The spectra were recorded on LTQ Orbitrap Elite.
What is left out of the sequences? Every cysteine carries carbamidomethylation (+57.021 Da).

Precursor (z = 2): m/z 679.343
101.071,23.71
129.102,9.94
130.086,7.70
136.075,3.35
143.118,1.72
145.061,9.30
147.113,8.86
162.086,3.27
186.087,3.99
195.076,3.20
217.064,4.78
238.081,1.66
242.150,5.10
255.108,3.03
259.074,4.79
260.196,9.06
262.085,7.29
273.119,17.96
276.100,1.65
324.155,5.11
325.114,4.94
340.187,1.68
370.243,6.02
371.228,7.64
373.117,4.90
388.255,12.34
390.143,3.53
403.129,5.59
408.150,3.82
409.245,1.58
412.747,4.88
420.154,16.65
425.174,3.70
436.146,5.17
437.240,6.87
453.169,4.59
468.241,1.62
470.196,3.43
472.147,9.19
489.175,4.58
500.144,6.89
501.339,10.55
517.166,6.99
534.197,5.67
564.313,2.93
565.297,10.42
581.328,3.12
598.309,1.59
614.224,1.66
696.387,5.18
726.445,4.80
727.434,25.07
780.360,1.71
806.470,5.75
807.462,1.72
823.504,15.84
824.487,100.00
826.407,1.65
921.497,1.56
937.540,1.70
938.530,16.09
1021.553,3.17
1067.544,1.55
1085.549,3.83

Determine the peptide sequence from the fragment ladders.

A neutral mass of 1356.671 Da follows from the precursor at m/z 679.343 with charge 2+.

y-ion ladder, read starting at the C-terminus, from H2O plus a proton (19.018):
y1 147.113: +128.095 = K
y2 260.196: +113.083 = L/I
y3 388.255: +128.059 = Q
y4 501.339: +113.084 = L/I
y6 727.434: +226.095 = a gap (could be E + P, in either order)
y7 824.487: +97.053 = P
y8 938.530: +114.043 = N
From: last y ion; to: whole peptide (MH+); difference: 419.15 = an unread stretch

Stepping through the b ions from the N-terminus, beginning from a proton (1.007):
b2 145.061: +144.054 = a gap (could be G + S, in either order)
b3 273.119: +128.058 = Q
b4 420.154: +147.035 = M(+15.99)
b5 534.197: +114.043 = N

Reading, N- to C-terminus: (144.054 Da)QM(+15.99)NP(226.095 Da)LQLK (unresolved stretches are given as masses). Mass does not tell L from I, so L stands for either.

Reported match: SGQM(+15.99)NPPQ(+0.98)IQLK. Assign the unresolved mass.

144.054 Da is SG, whose residues add up to 144.053.
226.095 Da is PQ(+0.98), whose residues add up to 226.095.
Peptide mass: 1356.671 Da (calculated).

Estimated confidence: 0.99
Ion assignments: 147.113 (y1 +K), 260.196 (y2 +L), 388.255 (y3 +Q), 501.339 (y4 +I), 727.434 (y6 +PQ(+0.98)), 824.487 (y7 +P), 412.747 (y7++), 938.530 (y8 +N), 145.061 (b2 +SG), 273.119 (b3 +Q), 420.154 (b4 +M(+15.99)), 534.197 (b5 +N), 129.102 (y1-H2O), 130.086 (y1-NH3), 370.243 (y3-H2O), 371.228 (y3-NH3), 807.462 (y7-NH3), 921.497 (y8-NH3), 1021.553 (y9-CH4SO), 255.108 (b3-H2O), 403.129 (b4-NH3), 470.196 (b5-CH4SO), 517.166 (b5-NH3), 614.224 (b6-NH3), 186.087 (int GQ), 242.150 (int IQ), 262.085 (int M(+15.99)N), 276.100 (int QM(+15.99)), 324.155 (int PPQ(+0.98)), 340.187 (int PQ(+0.98)I), 390.143 (int QM(+15.99)N), 437.240 (int PPQ(+0.98)I), 468.241 (int PQ(+0.98)IQ), 565.297 (int PPQ(+0.98)IQ), 581.328 (int PQ(+0.98)IQL), 101.071 (imm(Q))